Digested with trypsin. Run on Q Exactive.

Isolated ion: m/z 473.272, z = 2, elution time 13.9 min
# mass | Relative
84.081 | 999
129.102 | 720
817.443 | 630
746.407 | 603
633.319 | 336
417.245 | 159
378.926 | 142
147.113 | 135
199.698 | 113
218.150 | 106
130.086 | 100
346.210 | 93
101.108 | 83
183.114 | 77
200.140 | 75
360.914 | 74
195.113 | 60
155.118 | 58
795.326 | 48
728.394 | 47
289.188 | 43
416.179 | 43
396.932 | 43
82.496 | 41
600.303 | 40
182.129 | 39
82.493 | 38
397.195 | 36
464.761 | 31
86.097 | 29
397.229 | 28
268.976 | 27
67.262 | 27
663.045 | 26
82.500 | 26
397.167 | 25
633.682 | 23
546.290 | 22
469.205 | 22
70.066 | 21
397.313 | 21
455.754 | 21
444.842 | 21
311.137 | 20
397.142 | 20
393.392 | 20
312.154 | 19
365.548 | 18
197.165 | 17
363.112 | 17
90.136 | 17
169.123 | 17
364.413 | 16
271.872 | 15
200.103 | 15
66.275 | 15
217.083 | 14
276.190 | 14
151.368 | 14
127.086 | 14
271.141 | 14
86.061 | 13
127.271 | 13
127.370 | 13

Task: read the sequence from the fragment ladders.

A precursor at m/z 473.272 with charge 2+ means a neutral mass of 944.529 Da.

Starting from water plus a proton (19.018), the y series reads from the C-terminus:
y1 147.113: +128.095 = K
y2 218.150: +71.037 = A
y3 289.188: +71.038 = A
y4 346.210: +57.022 = G
y5 417.245: +71.035 = A
y6 546.290: +129.045 = E
y7 633.319: +87.029 = S
y8 746.407: +113.088 = L/I
y9 817.443: +71.036 = A
From the end of the y ladder to the whole peptide (MH+): 128.09 = K

We read the b series from the N-terminus, starting from a proton (1.007):
b2 200.140: +199.133 = a gap, perhaps A + K
b(n) 728.394: +528.254 = a stretch that the mass alone does not identify
From the last b ion up to MH+ less water: 199.13 = a gap, perhaps A + K

The matching peptide is KALSEAGAAK; 944.529 Da is its calculated mass. These steps cannot tell L from I.

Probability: 99%
What each peak is: imm. K-17 (84.081), imm. L/I (86.097), a1 (101.108), y1-18 (129.102), y1-17 (130.086), y1 (147.113), b2-18 (182.129), b2-17 (183.114), internal AGA (200.103), b2 (200.140), internal SE (217.083), y2 (218.150), internal AGAA (271.141), y3 (289.188), y4 (346.210), y5 (417.245), p-17^2 (464.761), y6 (546.290), y7 (633.319), b8 (728.394), y8 (746.407), y9 (817.443)